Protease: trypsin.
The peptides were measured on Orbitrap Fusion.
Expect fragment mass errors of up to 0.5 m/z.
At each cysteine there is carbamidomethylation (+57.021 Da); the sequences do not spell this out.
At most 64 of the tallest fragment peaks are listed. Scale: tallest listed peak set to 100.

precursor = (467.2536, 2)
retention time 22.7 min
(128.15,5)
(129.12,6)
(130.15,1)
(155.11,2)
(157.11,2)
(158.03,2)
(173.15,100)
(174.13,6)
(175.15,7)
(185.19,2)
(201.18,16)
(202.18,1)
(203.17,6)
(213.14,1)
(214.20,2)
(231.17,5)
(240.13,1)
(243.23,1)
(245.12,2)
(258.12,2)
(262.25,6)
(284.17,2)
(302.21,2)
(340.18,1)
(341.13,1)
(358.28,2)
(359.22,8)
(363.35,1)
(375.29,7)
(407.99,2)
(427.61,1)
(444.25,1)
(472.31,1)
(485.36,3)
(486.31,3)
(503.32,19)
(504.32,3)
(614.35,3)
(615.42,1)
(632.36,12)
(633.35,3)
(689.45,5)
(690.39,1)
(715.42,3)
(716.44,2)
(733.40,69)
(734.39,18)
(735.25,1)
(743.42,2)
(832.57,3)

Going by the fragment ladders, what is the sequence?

Precursor m/z 467.2536 at 2+ works out to 932.493 Da neutral mass.

y series (read from the C-terminus; start 19.018, water plus a proton):
y1 175.15: +156.13 = R
y2 262.25: +87.10 = S
y3 375.29: +113.04 = L/I
y4 503.32: +128.03 = K/Q
y5 632.36: +129.04 = E
y6 733.40: +101.04 = T
y7 832.57: +99.17 = V
Delta mass, final y ion to intact peptide (MH+): 100.93 = T

TVTEQISR is the matched peptide, and its calculated mass is 932.493 Da. The mass differences alone cannot distinguish L from I or K from Q.

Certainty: 99%
Peaks accounted for: 173.15 -> a2; 175.15 -> y1; 201.18 -> b2; 245.12 -> y2-NH3; 262.25 -> y2; 375.29 -> y3; 485.36 -> y4-H2O; 486.31 -> y4-NH3; 503.32 -> y4; 504.32 -> y4 M+1; 614.35 -> y5-H2O; 632.36 -> y5; 633.35 -> y5 M+1; 715.42 -> y6-H2O; 733.40 -> y6; 734.39 -> y6 M+1; 832.57 -> y7